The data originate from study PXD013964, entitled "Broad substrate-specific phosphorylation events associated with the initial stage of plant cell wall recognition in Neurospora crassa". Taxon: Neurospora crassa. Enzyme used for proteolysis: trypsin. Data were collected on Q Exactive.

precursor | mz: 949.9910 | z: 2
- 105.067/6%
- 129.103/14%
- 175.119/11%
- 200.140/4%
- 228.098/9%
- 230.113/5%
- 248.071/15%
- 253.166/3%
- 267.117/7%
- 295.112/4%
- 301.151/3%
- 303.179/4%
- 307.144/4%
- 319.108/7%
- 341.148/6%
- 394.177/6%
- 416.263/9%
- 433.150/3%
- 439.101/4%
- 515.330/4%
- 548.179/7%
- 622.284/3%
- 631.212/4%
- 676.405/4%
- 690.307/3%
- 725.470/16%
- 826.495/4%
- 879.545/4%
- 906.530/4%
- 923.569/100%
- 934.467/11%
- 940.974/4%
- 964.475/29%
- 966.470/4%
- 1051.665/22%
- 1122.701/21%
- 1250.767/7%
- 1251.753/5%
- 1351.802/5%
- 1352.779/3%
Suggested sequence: SC[+57.0215]ANDTQAKPTPLVLQR
Reliability: very high
Other possibilities: -
Mods: carbamidomethylation on C2
Elemental formula: C79H135N25O27S
Calculated monoisotopic mass: 1897.9680 Da
Bonds covered: 13 of 16
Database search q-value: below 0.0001
Residues whose order the peaks leave open: S1-C2, P10-T11, P12-L13
Identified fragments:
175.119,y1 +R
303.179,y2 +Q
416.263,y3 +L
515.330,y4 +V
725.470,y6 +PL
923.569,y8 +PT
1051.665,y9 +K
1122.701,y10 +A
1250.767,y11 +Q
1351.802,y12 +T
676.405,y12(2+)
248.071,b2 +SC[+57.0215]
319.108,b3 +A
433.150,b4 +N
548.179,b5 +D
631.212,b6-H2O
200.140,int. AK
230.113,int. TQ
301.151,int. TQA